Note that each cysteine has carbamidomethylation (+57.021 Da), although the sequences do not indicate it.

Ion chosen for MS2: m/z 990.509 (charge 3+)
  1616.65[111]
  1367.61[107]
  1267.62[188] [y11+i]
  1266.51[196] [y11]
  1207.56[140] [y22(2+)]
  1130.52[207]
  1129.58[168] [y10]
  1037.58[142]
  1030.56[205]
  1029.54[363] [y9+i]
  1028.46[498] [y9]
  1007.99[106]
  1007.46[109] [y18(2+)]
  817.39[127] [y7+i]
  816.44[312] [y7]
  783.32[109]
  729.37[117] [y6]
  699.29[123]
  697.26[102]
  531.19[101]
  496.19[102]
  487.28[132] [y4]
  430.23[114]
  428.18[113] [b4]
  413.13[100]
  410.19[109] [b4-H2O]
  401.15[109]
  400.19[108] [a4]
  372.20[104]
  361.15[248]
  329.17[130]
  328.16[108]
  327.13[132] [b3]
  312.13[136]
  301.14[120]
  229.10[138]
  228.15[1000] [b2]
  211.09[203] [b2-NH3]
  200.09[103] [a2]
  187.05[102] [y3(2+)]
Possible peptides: {"VQVTEGQDVSVIVDYAHTPDSLENLLK": 0.90}
Matched intensity: 61% | Bond coverage: 12 of 26 | From protein: UDP-N-acetylmuramoyl-L-alanyl-D-glutamate--2,6-diaminopimelate ligase (murE, Q10X66) | Location: 353-379 | Observed mass: 2968.505 Da | Residues whose order the peaks leave open: V1-Q2, G6-V9, S10-A16, P19-D20, L22-E23, L25-K27

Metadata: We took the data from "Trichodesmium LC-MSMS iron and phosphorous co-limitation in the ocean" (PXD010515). The sample under study is from Trichodesmium erythraeum IMS101. Experimental condition: strain: IMS101. The proteins had been digested by trypsin. Note that the instrument was Orbitrap Fusion. Fragment masses are of low resolution, good to about 0.5 m/z.